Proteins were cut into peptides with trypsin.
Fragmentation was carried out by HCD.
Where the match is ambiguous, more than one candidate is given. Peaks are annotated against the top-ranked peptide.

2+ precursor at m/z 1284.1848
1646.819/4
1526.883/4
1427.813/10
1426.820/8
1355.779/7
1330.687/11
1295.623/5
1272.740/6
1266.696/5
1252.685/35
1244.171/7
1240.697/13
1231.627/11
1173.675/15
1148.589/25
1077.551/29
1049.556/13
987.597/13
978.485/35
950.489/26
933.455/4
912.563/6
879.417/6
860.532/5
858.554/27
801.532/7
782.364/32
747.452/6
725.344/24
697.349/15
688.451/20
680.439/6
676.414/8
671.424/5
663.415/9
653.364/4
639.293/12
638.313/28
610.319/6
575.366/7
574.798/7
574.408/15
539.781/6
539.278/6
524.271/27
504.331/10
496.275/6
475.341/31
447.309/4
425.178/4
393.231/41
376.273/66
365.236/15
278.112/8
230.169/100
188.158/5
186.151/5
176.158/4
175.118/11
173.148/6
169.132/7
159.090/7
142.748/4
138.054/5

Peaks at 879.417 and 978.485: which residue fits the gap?
That is a gap of 99.068, so it matches valine (V) (residue mass 99.068).

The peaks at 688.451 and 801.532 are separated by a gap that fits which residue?
Taking the difference yields 113.081, in agreement with leucine or isoleucine (L/I), residue mass 113.084.

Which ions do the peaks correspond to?
159.090  W immonium
230.169  whole tag
365.236  a_1
376.273  y_1
393.231  b_1
475.341  y_2
496.275  a_2
524.271  b_2
574.408  y_3
610.319  a_3
638.313  b_3
671.424  y_4-17
688.451  y_4
697.349  a_4
725.344  b_4
782.364  b_5
801.532  y_5
858.554  y_6
879.417  b_6
950.489  a_7
978.485  b_7
987.597  y_7
1049.556  a_8
1077.551  b_8
1148.589  b_9
1173.675  y_8
1231.627  b_10-64
1272.740  y_9
1295.623  b_10
1330.687  b_11-64
1355.779  y_10-64
1426.820  y_11-64
1427.813  y_11-64 13C

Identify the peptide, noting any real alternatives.
1) [TMT6plex]-YMNSGPVVAM[Oxidation]VWEGLNVVK[TMT6plex] 0.99

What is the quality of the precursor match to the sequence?
Theoretical m/z = 1284.1919, thus error = -5.6 ppm.

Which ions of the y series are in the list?
y1, y2, y3, y4, y5, y6, y7, y8 and y9.

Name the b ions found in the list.
b1, b2, b3, b4, b5, b6, b7, b8, b9 and b10.